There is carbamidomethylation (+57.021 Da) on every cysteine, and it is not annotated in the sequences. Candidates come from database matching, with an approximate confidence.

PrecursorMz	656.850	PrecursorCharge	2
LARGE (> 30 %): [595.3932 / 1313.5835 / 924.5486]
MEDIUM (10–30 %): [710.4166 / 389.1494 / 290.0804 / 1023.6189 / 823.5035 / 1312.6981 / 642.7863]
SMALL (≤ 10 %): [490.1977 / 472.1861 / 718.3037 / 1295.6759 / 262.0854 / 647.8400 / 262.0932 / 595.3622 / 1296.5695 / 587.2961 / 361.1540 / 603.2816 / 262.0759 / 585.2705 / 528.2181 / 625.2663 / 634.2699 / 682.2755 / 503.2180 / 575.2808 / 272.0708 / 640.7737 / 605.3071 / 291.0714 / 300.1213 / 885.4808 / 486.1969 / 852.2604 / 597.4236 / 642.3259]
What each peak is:
mz,ion
595.3932,y5
710.4166,y6 +D
823.5035,y7 +L
924.5486,y8 +T
1023.6189,y9 +V
290.0804,b2 +CE
389.1494,b3 +V
490.1977,b4 +T
603.2816,b5 +L
718.3037,b6 +D
272.0708,b2-18
472.1861,b4-18
585.2705,b5-18
262.0854,a2
361.1540,a3
647.8400,parent-18(2+)
1312.6981,parent
Best candidate: CEVTLDPPIIR (confidence 0.99)
PTMs: only the fixed ones
Theoretical neutral mass: 1311.6857 Da
Explained intensity: 71%
Cleavages seen: 5 of 10
From protein: Conserved hypothetical cytosolic protein (CCNA_02249, A0A0H3C9C8)
Protein positions: 76-86
Protein's organism: Caulobacter vibrioides
Stretches of unproven order: C1-E2, P7-R11

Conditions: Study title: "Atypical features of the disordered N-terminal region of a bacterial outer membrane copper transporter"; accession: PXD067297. Source species: Caulobacter vibrioides NA1000. Digestion protease: trypsin. For these measurements the instrument was timsTOF Pro.